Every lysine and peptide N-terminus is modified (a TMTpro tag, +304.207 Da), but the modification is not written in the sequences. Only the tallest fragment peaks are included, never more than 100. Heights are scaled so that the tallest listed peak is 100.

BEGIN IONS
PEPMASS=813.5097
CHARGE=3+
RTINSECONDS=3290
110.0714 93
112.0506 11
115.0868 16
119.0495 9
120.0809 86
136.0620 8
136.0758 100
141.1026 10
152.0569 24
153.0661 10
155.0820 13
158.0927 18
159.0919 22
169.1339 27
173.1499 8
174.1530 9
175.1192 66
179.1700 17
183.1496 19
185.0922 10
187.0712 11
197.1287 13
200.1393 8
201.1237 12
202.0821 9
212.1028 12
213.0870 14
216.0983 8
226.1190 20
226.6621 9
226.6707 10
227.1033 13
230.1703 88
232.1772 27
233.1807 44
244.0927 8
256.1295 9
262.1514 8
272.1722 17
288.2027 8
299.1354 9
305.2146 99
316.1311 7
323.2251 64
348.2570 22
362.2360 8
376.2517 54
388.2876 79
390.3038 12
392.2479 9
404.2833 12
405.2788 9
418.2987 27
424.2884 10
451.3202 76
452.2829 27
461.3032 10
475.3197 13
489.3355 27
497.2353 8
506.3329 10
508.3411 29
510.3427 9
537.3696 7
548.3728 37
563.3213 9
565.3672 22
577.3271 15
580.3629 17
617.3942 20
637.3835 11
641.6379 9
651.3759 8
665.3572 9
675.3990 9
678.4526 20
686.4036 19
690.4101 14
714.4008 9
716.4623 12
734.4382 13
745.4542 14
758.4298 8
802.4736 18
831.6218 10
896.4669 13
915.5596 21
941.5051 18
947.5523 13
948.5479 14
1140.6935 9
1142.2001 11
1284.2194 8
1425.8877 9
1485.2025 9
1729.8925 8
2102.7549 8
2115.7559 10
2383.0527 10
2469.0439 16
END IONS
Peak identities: 451.3202 [y1 +K], 580.3629 [y2 +E], 376.2517 [b1 +A], 489.3355 [b2 +L], 617.3942 [b3 +Q], 745.4542 [b4 +Q], 802.4736 [b5 +G], 915.5596 [b6 +L], 348.2570 [a1], 305.2146 [tag ion]
First choice: ALQQGLVGLELKEK [strong, 90%]
Explained intensity: 18% | Organism: Homo sapiens

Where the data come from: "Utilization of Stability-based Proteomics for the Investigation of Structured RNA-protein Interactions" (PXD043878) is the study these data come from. The sample derives from Homo sapiens. Sample conditions: strain: LNCaP; material: nuclear lysate. Peptides were produced with trypsin as the protease. Setup: Orbitrap Exploris 480, HCD.